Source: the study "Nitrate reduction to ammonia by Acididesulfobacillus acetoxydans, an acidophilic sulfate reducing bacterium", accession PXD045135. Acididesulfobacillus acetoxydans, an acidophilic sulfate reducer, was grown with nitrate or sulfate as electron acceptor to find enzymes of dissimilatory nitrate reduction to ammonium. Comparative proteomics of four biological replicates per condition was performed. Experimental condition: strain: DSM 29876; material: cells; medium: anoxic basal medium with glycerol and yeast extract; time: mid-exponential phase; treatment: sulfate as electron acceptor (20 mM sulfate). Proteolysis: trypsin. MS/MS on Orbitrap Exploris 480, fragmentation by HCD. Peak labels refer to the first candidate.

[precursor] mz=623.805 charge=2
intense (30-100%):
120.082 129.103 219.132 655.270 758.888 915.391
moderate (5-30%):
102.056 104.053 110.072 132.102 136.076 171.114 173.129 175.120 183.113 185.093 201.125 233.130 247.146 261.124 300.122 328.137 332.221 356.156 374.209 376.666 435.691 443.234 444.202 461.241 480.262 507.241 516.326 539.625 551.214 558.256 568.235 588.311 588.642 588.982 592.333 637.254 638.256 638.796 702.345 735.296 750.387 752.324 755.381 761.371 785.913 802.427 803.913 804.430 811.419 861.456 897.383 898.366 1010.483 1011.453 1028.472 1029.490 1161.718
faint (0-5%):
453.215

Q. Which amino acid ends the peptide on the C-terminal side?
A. Leucine or isoleucine, L/I.

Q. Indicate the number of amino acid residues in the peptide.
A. The peptide has 12 residues.

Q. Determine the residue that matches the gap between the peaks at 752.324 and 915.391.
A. The gap amounts to 163.067; the matching residue is tyrosine (Y) at residue mass 163.063.

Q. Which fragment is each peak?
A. y1 +L = 132.10, y2 +S = 219.13, y3 +L = 332.22, y5 +PY = 592.33, b2 +SP = 185.09, b3 +D = 300.12, b7 = 655.27, b8 +P = 752.32, b9 +Y = 915.39, b10 +L = 1028.47, y2-18 = 201.13, b7-18 = 637.25, b8-17 = 735.30, b9-18 = 897.38, b9-17 = 898.37, b10-17 = 1011.45, internal-PY-28 = 233.13, internal-PY = 261.12, internal-PSGN = 356.16, internal-PYL = 374.21, internal-PYLS = 461.24, internal-PDPSGN = 568.24, imm Y = 136.08

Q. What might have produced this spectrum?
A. SPDPSGNPYLSL
Certainty: firm, 99%

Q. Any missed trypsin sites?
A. Count: 0.

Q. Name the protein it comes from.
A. Glutamine synthetase (DEACI_1897, A0A8S0VWU5), residues 333 to 344.

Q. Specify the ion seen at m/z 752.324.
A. m/z 752.324 is b8: the first 8 residues (SPDPSGNP), charge 1+.

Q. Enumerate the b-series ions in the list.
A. b2, b3, b7, b8, b9 and b10.